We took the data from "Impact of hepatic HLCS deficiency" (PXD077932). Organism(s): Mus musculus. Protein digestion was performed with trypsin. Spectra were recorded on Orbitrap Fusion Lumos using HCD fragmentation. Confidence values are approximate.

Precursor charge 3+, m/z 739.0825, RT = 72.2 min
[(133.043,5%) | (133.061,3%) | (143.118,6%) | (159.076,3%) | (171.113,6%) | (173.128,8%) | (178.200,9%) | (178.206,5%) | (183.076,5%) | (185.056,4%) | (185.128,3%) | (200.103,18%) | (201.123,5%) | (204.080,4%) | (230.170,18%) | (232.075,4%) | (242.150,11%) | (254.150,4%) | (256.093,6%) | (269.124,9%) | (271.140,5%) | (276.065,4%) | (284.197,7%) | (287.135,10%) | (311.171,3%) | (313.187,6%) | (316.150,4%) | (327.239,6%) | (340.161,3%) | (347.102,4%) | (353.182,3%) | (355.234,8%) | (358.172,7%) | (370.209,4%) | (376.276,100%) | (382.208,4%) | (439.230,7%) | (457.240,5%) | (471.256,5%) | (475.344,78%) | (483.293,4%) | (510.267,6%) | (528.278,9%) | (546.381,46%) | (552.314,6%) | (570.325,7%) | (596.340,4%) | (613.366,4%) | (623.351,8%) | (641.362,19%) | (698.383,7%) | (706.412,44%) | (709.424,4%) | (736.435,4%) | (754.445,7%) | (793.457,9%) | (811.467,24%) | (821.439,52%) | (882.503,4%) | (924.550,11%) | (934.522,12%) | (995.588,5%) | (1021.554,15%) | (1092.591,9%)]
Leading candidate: IGIASQALGIAQASLDC[Carbamidomethyl]AVK[TMT6plex]
Probability correct: 0.98
Modified residues: carbamidomethylation on C17 and a TMT 6/10/11-plex tag on K20
Molecular formula: C93[13C]4H168N25[15N]O30S
Calculated mass: 2214.2245 Da
Explained intensity: 85%
Bond coverage: 17 of 19
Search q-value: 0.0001
From protein: Short-chain specific acyl-CoA dehydrogenase, mitochondrial (Acads, Q07417)
Precursor neutral mass: 2214.226 Da
Order taken from the database: I1-G2, S5-Q6
Peak annotations:
133.043,immonium C(cam)
143.118,a2+
159.076,internal AS
171.113,b2+
173.128,internal SL-CO
185.128,internal IA
200.103,internal QA
201.123,internal SL
204.080,internal C[Carbamidomethyl]A-CO
230.170,whole tag
232.075,internal C[Carbamidomethyl]A
242.150,internal GIA
269.124,internal ASQ-H2O
271.140,internal AQA
276.065,internal DC[Carbamidomethyl]
284.197,b3+
287.135,internal ASQ
313.187,internal QAL
316.150,internal SLD
327.239,a4+
347.102,internal DC[Carbamidomethyl]A
355.234,b4+
358.172,internal ASQA
370.209,internal QALG
376.276,y1+
475.344,y2+
546.381,y3+
552.314,b6-H2O+
570.325,b6+
613.366,a7+
623.351,b7-H2O+
641.362,b7+
706.412,y4+
736.435,b8-H2O+
754.445,b8+
793.457,b9-H2O+
811.467,b9+
821.439,y5+
924.550,b10+
934.522,y6+
995.588,b11+
1021.554,y7+
1092.591,y8+